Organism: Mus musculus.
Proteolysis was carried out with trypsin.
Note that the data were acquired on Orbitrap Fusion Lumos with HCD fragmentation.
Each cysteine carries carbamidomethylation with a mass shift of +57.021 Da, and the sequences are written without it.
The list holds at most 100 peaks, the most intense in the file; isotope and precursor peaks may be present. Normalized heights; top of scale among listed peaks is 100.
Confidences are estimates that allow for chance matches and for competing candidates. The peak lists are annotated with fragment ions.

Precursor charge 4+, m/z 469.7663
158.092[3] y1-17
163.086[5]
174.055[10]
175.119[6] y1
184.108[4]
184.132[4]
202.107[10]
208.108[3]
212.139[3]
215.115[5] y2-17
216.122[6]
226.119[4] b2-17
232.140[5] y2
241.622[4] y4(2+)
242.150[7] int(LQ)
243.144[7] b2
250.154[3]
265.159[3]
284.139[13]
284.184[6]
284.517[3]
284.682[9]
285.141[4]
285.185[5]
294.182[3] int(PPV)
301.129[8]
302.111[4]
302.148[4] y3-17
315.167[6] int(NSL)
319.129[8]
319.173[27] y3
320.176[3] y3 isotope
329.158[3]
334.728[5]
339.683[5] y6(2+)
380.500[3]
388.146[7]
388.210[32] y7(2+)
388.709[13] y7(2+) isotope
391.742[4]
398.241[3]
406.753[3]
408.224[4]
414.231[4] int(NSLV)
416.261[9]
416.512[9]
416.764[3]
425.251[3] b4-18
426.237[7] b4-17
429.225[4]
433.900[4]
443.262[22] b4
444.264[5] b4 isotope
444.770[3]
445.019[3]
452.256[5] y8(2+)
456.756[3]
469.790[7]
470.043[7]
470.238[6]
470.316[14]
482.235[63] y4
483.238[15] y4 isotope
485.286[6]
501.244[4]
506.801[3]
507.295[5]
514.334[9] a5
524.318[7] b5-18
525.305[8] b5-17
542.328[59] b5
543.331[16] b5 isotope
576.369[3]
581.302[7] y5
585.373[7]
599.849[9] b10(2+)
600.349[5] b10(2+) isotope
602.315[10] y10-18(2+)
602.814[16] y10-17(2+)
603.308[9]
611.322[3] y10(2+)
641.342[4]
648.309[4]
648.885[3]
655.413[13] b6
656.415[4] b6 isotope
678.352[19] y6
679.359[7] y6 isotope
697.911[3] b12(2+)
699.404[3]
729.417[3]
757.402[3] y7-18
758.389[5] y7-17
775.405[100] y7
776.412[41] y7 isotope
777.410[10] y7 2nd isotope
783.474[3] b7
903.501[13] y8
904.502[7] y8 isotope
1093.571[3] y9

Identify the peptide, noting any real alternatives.
KNSLVLQW(kyn)KPPVYSGR
Conf.: 90%
Not ruled out: -

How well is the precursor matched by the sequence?
m/z calculated: 469.7664. Resulting error: -0.3 ppm.